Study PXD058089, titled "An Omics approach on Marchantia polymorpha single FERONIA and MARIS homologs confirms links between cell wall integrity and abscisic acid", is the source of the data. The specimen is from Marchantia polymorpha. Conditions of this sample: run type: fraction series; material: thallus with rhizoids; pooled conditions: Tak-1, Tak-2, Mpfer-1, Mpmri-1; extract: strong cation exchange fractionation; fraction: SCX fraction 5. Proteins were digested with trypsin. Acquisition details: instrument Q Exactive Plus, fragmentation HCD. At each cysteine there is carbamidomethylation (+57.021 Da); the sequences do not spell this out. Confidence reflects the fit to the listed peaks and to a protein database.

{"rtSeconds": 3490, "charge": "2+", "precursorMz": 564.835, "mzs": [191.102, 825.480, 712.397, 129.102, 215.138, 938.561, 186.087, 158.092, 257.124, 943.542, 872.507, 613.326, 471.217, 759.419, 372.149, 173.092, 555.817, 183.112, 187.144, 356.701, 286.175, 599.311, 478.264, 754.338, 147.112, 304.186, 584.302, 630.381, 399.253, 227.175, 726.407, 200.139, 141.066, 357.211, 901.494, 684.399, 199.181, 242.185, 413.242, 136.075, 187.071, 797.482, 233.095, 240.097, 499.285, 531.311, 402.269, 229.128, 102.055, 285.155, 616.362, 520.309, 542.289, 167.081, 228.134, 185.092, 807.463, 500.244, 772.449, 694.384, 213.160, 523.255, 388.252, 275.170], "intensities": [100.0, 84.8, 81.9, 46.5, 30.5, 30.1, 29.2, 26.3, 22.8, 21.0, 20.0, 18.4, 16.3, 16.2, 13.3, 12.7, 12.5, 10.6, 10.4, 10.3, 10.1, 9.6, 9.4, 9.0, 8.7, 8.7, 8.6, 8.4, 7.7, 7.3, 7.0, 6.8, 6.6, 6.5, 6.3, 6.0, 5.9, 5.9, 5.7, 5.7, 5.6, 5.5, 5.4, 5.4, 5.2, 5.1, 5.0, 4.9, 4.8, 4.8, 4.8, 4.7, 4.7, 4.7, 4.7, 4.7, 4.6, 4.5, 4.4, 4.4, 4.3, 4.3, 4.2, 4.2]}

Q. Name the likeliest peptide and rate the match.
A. IKDAGGAVILTA
Conf.: 99%

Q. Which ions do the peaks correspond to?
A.
173.092  y2-H2O
186.087  AGG internal
187.071  DA internal
187.144  LT-CO internal
191.102  y2
199.181  IL-CO internal
213.160  VI internal
215.138  LT internal
227.175  IL internal
228.134  GAV internal
242.185  b2
257.124  AGGA internal
285.155  GGAV internal
286.175  y3-H2O
304.186  y3
356.701  b8²⁺
357.211  b3
399.253  y4-H2O
413.242  b9²⁺
499.285  y11-H2O²⁺
520.309  b11²⁺
542.289  b6
613.326  b7
684.399  a8
694.384  b8-H2O
712.397  b8
772.449  y9
797.482  a9
807.463  b9-H2O
825.480  b9
938.561  b10

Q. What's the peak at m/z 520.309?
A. The ion b11²⁺ gives the peak at m/z 520.309; it corresponds to the first 11 residues (IKDAGGAVILT), charge 2+.

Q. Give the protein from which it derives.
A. Large ribosomal subunit protein uL15/eL18 domain-containing protein (AXG93_1278s1100, A0A176WUG8), residues 827 to 838 (shared; other genes: 2).